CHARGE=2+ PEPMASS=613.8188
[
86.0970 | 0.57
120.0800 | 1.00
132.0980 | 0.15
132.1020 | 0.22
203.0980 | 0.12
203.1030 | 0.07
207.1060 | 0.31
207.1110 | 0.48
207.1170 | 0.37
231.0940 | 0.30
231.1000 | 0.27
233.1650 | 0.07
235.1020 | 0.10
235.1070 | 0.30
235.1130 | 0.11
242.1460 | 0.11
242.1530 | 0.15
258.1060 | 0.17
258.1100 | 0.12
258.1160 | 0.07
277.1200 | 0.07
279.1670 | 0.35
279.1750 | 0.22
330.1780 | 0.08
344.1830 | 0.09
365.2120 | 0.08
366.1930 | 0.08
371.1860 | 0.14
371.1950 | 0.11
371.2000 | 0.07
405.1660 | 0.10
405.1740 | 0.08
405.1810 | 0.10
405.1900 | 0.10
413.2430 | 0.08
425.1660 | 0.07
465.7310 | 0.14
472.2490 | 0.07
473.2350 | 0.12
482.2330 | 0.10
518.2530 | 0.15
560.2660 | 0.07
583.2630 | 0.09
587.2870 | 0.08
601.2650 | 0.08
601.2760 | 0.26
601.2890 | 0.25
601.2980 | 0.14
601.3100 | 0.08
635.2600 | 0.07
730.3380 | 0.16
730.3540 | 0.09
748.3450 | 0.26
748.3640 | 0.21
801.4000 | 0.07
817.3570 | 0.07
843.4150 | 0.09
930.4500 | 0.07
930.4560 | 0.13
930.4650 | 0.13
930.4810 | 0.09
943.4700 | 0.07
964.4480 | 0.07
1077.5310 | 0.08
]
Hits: {"TEIQEFISFI": "high, 99%"}
Modifications: none; Formula: C58H87N11O18; Precursor mass error: -0.0 ppm; Explained intensity: 39%; Bond coverage: 8 of 9; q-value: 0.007; Organism: Homo sapiens
What each peak is: imm(L/I) = 86.10, imm(F) = 120.08, y1 = 132.10, a2 = 203.10, b2 = 231.10, y2 = 279.17, b3 = 344.18, y3 = 366.19, internal EIQ = 371.20, internal QEF = 405.18, b4 = 472.25, b5-18 = 583.26, b5 = 601.29, b6-18 = 730.34, b6 = 748.35, b7-18 = 843.42, b8-18 = 930.46, b9-18 = 1077.53

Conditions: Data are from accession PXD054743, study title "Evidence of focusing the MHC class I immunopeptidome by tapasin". Sample source (organism): Homo sapiens. Recorded for this sample: strain: LCL 721.220; material: B-lymphoblast cell line; genotype: HLA-B*44:05 W147A mutant with tapasin; extract: MHC class I immunoaffinity purified peptides, acid eluted; fraction: 4. Protease: none. The instrument used was TripleTOF 5600.